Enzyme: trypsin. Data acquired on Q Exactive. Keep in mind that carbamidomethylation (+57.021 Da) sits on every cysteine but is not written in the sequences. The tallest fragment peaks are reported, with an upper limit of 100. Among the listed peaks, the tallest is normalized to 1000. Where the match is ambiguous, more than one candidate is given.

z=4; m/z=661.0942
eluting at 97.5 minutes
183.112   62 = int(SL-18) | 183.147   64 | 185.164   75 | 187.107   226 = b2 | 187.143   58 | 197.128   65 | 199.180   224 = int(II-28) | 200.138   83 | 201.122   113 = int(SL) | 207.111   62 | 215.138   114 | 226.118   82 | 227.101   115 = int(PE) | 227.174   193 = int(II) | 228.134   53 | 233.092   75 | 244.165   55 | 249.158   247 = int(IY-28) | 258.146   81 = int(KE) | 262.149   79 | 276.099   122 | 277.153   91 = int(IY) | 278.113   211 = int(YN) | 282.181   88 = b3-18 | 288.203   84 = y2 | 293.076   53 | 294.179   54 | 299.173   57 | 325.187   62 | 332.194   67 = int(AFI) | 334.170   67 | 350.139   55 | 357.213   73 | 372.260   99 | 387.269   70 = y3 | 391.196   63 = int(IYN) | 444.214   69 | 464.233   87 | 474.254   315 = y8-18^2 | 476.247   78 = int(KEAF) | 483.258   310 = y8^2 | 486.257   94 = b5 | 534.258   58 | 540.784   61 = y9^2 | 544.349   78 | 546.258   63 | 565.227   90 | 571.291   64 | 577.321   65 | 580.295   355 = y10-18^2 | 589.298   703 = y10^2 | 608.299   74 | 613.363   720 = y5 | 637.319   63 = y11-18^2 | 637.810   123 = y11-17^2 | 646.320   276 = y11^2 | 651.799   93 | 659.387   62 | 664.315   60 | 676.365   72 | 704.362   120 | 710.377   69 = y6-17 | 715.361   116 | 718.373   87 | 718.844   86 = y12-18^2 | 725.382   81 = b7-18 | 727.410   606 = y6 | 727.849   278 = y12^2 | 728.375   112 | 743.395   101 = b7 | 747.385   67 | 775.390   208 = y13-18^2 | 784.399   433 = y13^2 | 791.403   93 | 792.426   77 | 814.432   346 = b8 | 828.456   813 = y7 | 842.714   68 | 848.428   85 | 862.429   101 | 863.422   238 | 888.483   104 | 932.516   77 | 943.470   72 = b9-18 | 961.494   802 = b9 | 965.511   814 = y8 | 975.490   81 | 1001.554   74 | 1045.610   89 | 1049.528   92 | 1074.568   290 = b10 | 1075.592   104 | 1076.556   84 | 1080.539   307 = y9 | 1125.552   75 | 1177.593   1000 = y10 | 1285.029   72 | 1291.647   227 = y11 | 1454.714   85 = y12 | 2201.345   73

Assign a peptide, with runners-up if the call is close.
1. VSLADKEAFIIYNPDHTNPEVLR, probability 99%